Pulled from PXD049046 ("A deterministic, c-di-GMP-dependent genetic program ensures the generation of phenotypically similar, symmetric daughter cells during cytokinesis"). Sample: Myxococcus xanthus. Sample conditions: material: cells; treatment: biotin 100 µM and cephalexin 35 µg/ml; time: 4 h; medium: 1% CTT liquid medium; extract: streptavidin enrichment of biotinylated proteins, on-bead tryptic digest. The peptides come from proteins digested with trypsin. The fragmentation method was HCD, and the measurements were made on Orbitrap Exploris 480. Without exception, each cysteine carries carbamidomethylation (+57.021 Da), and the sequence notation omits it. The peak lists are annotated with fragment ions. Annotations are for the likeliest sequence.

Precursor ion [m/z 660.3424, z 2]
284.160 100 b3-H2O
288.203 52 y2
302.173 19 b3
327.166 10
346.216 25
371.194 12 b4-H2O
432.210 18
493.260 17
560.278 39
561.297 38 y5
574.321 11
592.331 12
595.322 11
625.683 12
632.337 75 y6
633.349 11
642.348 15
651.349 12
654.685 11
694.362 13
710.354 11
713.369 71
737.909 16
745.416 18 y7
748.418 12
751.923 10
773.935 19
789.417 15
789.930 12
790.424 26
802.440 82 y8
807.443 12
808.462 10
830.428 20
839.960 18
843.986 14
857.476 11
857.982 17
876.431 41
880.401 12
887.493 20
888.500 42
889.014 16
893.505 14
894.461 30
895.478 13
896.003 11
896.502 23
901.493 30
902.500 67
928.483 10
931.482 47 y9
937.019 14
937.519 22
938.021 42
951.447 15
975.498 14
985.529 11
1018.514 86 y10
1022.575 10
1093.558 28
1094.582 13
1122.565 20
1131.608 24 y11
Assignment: TSLSEGLASADLR
Confidence: 99%
Competing matches: none found
Modified residues: none | Theoretical neutral mass: 1318.6729 Da | Matched intensity: 35% | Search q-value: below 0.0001 | Protein match: Polyketide synthase (MXAN_4297, Q1D4F1) | Organism: Myxococcus xanthus | Precursor neutral mass: 1318.670 Da | Residues whose order the peaks leave open: T1-S2, S9-D11, L12-R13